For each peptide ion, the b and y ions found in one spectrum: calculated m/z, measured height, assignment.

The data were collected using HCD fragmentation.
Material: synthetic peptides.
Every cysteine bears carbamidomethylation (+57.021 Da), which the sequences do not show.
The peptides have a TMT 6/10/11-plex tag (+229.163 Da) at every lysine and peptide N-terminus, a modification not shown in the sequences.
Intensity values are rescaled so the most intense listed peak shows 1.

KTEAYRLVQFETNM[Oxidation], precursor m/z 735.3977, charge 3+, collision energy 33
```text
* 166.053/1.00 y1
* 280.096/0.46 y2
* 294.218/0.11 b1++
* 344.742/0.05 b2++
* 381.144/0.16 y3
* 409.263/0.18 b3++
* 444.781/0.06 b4++
* 526.313/0.03 b5++
* 587.428/0.09 b1
* 604.364/0.17 b6++
* 657.255/0.02 y5
* 660.906/0.14 b7++
* 710.440/0.30 b8++
* 774.469/0.49 b9++
* 817.518/0.04 b3
* 848.003/0.23 b10++
* 912.525/0.80 b11++
* 963.048/0.26 b12++
* 1020.070/0.34 b13++
```

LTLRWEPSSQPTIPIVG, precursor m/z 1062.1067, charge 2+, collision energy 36
```text
* 175.108/0.08 y2
* 288.192/0.03 y3
* 343.254/0.06 b1
* 385.245/0.32 y4
* 444.302/0.03 b2
* 498.329/0.03 y5
* 606.851/0.03 b8++
* 650.367/0.07 b9++
* 713.487/0.06 b4
* 714.396/0.78 b10++
* 762.922/0.23 b11++
* 813.446/1.00 b12++
* 869.988/0.29 b13++
* 918.514/0.06 b14++
* 975.057/0.05 b15++
* 1028.609/0.22 b6
* 1299.726/0.06 b9
* 1410.726/0.04 y13
* 1427.784/0.23 b10
* 1625.885/0.07 b12
* 1738.969/0.04 b13
```

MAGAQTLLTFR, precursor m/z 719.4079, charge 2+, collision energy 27
```text
* 175.119/0.55 y1
* 322.187/0.10 y2
* 361.211/1.00 b1
* 423.235/0.10 y3
* 432.248/0.48 b2
* 489.269/0.13 b3
* 536.319/0.10 y4
* 649.403/0.06 y5
* 688.365/0.23 b5
* 750.451/0.13 y6
* 789.413/0.16 b6
* 878.509/0.13 y7
* 949.547/0.06 y8
* 1006.568/0.32 y9
* 1015.581/0.29 b8
* 1077.605/0.45 y10
* 1116.628/0.13 b9
* 1263.697/0.06 b10
```

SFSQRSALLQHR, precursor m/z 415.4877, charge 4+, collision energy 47
```text
* 156.593/0.08 y2++
* 175.119/1.00 y1
* 312.178/0.34 y2
* 317.202/0.35 b1
* 399.227/0.01 y10+++
* 418.235/0.73 b5++
* 440.236/0.25 y3
* 448.249/0.24 y11+++
* 461.751/0.33 b6++
* 464.271/0.25 b2
* 497.269/0.16 b7++
* 551.303/0.20 b3
* 553.320/0.10 y4
* 553.811/0.02 b8++
* 679.361/0.12 b4
* 922.494/0.05 b6
* 993.531/0.02 b7
```

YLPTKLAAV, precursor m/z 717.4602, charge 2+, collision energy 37
```text
* 189.123/0.01 y2
* 393.234/1.00 b1
* 464.805/0.01 y7++
* 506.318/0.68 b2
* 531.342/0.35 b5++
* 587.884/0.40 b6++
* 603.370/0.01 b3
* 623.402/0.53 b7++
* 658.921/0.25 b8++
* 704.418/0.04 b4
* 730.502/0.06 y5
* 831.550/0.03 y6
* 928.603/0.40 y7
* 1041.687/0.11 y8
```

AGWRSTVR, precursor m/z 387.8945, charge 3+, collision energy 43
```text
* 175.119/1.00 y1
* 274.187/0.12 y2
* 301.207/0.28 b1
* 350.708/0.16 b4++
* 358.229/0.42 b2
* 375.235/0.13 y3
* 394.224/0.06 b5++
* 402.727/0.03 y6++
* 431.238/0.13 y7++
* 444.748/0.08 b6++
* 462.267/0.41 y4
* 544.308/0.08 b3
* 804.448/0.03 y6
```

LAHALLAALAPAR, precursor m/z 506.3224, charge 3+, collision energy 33
```text
* 175.119/0.04 y1
* 276.179/0.59 b3++
* 311.697/1.00 b4++
* 343.209/0.10 y3
* 368.239/0.65 b5++
* 414.246/0.14 y4
* 414.291/0.06 b2
* 424.781/0.29 b6++
* 460.300/0.20 b7++
* 495.819/0.08 b8++
* 527.330/0.17 y5
* 551.350/0.09 b3
* 552.361/0.03 b9++
* 598.367/0.23 y6
* 622.387/0.10 b4
* 669.404/0.32 y7
* 735.471/0.03 b5
* 782.488/0.15 y8
* 895.572/0.03 y9
```

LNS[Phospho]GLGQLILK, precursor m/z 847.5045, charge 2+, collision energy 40
```text
* 343.254/0.75 b1
* 376.276/1.00 y1
* 457.297/0.33 b2
* 489.360/0.53 y2
* 602.444/0.31 y3
* 619.360/0.05 y9++
* 715.528/0.18 y4
* 794.401/0.05 b5
* 843.586/0.06 y5
* 900.608/0.22 y6
* 1013.692/0.05 y7
* 1070.714/0.13 y8
* 1092.565/0.04 b8
```